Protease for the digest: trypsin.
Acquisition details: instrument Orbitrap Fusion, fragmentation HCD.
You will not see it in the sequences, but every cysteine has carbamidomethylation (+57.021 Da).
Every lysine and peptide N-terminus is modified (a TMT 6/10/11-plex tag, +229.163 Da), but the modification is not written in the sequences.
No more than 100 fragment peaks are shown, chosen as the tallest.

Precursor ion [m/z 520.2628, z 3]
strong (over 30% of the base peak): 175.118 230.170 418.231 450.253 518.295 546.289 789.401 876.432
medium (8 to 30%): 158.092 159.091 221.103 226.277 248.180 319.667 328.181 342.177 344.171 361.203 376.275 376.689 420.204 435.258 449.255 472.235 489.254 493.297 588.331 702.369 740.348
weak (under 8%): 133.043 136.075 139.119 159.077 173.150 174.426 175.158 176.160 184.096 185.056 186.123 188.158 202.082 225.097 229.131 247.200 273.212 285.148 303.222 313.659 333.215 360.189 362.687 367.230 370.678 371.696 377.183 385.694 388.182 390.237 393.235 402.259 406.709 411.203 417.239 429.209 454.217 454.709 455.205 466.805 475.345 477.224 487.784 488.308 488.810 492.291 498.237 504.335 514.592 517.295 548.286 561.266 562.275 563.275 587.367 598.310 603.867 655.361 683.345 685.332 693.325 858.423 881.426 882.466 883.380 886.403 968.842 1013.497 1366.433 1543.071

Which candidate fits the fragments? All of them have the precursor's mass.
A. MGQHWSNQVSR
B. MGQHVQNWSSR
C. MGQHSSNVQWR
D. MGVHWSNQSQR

Answer: C

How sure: confident
Ion assignments:
175.12,y1
361.20,y2
489.25,y3
588.33,y4
702.37,y5
789.40,y6
876.43,y7
1013.50,y8
418.23,b2
546.29,b3
683.35,b4
342.18,b4^2
385.69,b5^2
429.21,b6^2
158.09,y1-NH3
344.17,y2-NH3
472.24,y3-NH3
685.33,y5-NH3
858.42,y7-H2O
498.24,y8-H2O^2
562.28,y9-H2O^2
376.69,b5-H2O^2
377.18,b5-NH3^2
420.20,b6-H2O^2
477.22,b7-H2O^2
333.22,a1
390.24,a2
518.30,a3
514.59,parent-NH3^3
202.08,SN internal
225.10,HS internal
388.18,SSNV internal
159.09,W immonium
230.17,cleaved tag